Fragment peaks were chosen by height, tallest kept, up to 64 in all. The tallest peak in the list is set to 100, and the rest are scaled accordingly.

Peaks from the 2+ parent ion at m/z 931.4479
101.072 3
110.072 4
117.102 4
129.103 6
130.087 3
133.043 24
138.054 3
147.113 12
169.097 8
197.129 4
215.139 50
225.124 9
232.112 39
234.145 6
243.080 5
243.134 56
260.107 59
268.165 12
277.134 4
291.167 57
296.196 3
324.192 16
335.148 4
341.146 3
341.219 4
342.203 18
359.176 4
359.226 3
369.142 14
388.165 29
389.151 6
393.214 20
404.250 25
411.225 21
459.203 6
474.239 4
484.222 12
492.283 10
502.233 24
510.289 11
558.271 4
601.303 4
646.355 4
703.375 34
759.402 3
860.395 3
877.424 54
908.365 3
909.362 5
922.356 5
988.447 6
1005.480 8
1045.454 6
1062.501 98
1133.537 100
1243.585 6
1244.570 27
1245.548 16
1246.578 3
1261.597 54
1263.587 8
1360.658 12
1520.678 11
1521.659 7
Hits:
- EIVC[Carbamidomethyl]VQAGQC[Propionamide]GNQIGSK - probable
Modified residues: carbamidomethylation on C4 and propionamide on C10 | Theoretical neutral mass: 1860.8822 Da | Explained intensity: 80% | Bonds covered: 14 of 16 | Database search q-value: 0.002 | Species: Trypanosoma brucei
Fragment ions:
101.072 3 (immonium Q)
110.072 4 (none)
117.102 4 (none)
129.103 6 (y1-H2O)
130.087 3 (y1-NH3)
133.043 24 (immonium C(cam))
138.054 3 (none)
147.113 12 (y1)
169.097 8 (none)
197.129 4 (none)
215.139 50 (a2)
225.124 9 (b2-H2O)
232.112 39 (int VC[Carbamidomethyl]-CO)
234.145 6 (y2)
243.080 5 (none)
243.134 56 (b2)
260.107 59 (int VC[Carbamidomethyl])
268.165 12 (none)
277.134 4 (none)
291.167 57 (y3)
296.196 3 (none)
324.192 16 (b3-H2O)
335.148 4 (none)
341.146 3 (none)
341.219 4 (none)
342.203 18 (b3)
359.176 4 (int VC[Carbamidomethyl]V)
359.226 3 (none)
369.142 14 (none)
388.165 29 (int C[Carbamidomethyl]VQ)
389.151 6 (none)
393.214 20 (none)
404.250 25 (y4)
411.225 21 (none)
459.203 6 (int C[Carbamidomethyl]VQA)
474.239 4 (a4)
484.222 12 (b4-H2O)
492.283 10 (none)
502.233 24 (b4)
510.289 11 (none)
558.271 4 (y11-H2O(2+))
601.303 4 (b5)
646.355 4 (y6)
703.375 34 (y7)
759.402 3 (none)
860.395 3 (y8-NH3)
877.424 54 (y8)
908.365 3 (none)
909.362 5 (none)
922.356 5 (none)
988.447 6 (y9-NH3)
1005.480 8 (y9)
1045.454 6 (none)
1062.501 98 (y10)
1133.537 100 (y11)
1243.585 6 (y12-H2O)
1244.570 27 (y12-NH3)
1245.548 16 (none)
1246.578 3 (none)
1261.597 54 (y12)
1263.587 8 (none)
1360.658 12 (y13)
1520.678 11 (none)
1521.659 7 (none)

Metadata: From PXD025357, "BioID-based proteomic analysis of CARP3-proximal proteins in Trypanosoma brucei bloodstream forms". The biological source of the sample is Trypanosoma brucei. BioID streptavidin enrichment; short SDS-PAGE single band, reduction, alkylation, in-gel trypsin digest; nanoLC C18 108 min gradient on Q Exactive, positive mode, top-12 data-dependent HCD. The sample: material: cells; time: bloodstream form. The protease used was trypsin. Spectra were acquired on Q Exactive. Multiply charged fragments may be listed at their singly charged m/z, since the data were charge-deconvoluted.